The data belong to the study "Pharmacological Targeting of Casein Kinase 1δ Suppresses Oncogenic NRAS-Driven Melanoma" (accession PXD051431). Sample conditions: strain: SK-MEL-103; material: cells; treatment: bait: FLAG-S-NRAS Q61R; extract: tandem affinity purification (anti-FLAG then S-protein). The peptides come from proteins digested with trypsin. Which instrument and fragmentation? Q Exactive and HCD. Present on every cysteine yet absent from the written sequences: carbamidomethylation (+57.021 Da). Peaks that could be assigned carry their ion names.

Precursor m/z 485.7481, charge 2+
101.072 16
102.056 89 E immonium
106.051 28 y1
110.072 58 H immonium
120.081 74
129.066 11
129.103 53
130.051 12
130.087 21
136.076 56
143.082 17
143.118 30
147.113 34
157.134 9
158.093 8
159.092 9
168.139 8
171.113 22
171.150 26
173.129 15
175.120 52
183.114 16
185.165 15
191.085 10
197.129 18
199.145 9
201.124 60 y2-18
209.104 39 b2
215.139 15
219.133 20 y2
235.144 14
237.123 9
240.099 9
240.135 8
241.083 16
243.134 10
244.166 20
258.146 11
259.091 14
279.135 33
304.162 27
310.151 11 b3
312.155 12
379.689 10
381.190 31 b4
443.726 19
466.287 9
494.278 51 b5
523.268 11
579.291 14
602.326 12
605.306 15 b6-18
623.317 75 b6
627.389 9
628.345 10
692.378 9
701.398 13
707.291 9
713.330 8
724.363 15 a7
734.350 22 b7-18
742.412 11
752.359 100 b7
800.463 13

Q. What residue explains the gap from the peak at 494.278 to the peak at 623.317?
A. The distance between the peaks is 129.039, which fits the residue mass of glutamate (E), 129.043.

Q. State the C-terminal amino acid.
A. S, that is, serine.

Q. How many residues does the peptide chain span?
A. It has 9 residues.

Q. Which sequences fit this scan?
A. HATALEELS, 99%

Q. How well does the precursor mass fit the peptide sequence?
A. Taking 485.7456 as the calculated m/z, the error equals +5.1 ppm.

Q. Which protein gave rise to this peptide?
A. Myosin-10 (MYH10, P35580), residues 1201 to 1209.

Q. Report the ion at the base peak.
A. m/z 752.359 corresponds to b7, i.e. the first 7 residues (HATALEE), charge 1+.